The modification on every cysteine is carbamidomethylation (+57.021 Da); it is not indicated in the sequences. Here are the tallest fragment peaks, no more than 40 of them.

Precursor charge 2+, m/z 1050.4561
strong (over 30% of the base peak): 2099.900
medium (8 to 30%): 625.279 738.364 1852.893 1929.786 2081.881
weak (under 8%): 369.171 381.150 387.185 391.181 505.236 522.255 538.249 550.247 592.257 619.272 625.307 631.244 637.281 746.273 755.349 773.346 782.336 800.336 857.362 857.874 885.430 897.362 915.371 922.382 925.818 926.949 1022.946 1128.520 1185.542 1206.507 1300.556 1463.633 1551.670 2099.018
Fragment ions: 391.181 -> y3+ | 538.249 -> y4+ | 625.279 -> y5+ | 738.364 -> y6+ | 885.430 -> y7+ | 1128.520 -> y9+ | 1185.542 -> y10+ | 1300.556 -> y11+ | 1463.633 -> y12+ | 857.362 -> y14++ | 1929.786 -> y16+ | 387.185 -> b4+ | 550.247 -> b5+ | 637.281 -> b6+ | 800.336 -> b7+ | 915.371 -> b8+ | 369.171 -> b4-H2O+ | 619.272 -> b6-H2O+ | 782.336 -> b7-H2O+ | 897.362 -> b8-H2O+ | 522.255 -> a5+ | 2099.900 -> parent+
Peptide call: GISEYSYDGENFLSFDEK, probability 99%
Mods: none
Chemical formula: C94H130N20O35
Precursor mass error: -1.5 ppm
Intensity explained: 76%
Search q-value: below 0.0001
Protein: Uncharacterized protein LOC113054732 (LOC113054732, A0A6P6KVF3)
Neutral mass: 2098.898 Da
Order taken from the database: G1-I2, S3-E4, E10-N11, D16-K18

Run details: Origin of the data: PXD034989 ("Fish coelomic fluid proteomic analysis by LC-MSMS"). Peptides were produced with trypsin as the protease. The peptides were measured on timsTOF Pro.